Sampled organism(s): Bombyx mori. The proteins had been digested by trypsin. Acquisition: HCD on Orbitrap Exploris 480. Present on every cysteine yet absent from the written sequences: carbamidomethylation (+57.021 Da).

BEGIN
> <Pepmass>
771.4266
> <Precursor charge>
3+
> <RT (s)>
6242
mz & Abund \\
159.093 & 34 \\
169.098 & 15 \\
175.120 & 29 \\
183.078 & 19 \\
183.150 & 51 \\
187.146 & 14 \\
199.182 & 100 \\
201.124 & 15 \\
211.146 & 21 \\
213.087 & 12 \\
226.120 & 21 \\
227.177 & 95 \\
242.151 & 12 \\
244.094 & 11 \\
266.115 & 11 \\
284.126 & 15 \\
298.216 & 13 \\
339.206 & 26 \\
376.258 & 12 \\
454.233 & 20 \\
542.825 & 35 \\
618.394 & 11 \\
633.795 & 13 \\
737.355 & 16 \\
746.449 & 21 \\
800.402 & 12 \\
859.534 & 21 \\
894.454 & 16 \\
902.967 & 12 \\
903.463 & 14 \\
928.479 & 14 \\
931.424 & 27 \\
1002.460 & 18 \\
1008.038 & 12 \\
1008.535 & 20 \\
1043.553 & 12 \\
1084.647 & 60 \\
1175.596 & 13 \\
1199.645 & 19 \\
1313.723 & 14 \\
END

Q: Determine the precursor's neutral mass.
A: 2311.258 Da [(m/z − 1.00728) × 3].

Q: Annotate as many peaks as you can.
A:
m/z 376.258: y3
m/z 618.394: y5
m/z 746.449: y6
m/z 859.534: y7
m/z 1084.647: y9
m/z 542.825: y9++
m/z 1313.723: y11
m/z 902.967: y15++
m/z 1008.038: y17++
m/z 1043.553: y18++
m/z 227.177: b2
m/z 298.216: b3
m/z 894.454: y15-NH3++
m/z 199.182: a2
m/z 169.098: AP internal
m/z 183.150: PI-CO internal
m/z 211.146: PI internal
m/z 226.120: PQ internal
m/z 242.151: IQ internal
m/z 244.094: QD internal
m/z 339.206: PIQ internal
m/z 454.233: PIQD internal
m/z 903.463: y15++ isotope
m/z 1008.535: y17++ isotope

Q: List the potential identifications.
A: LLAPIQDTFNDPQLQELTKK [0.99]

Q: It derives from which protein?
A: Tyrosine--tRNA ligase (A0A8R2M539), residues 320 to 339 (other genes whose proteins hold it: 1).

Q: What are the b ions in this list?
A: b2 and b3.

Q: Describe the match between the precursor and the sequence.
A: The computed m/z is 771.4214; the error is therefore +6.7 ppm.

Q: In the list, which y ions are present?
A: y3, y5, y6, y7, y9, y11, y15, y17 and y18.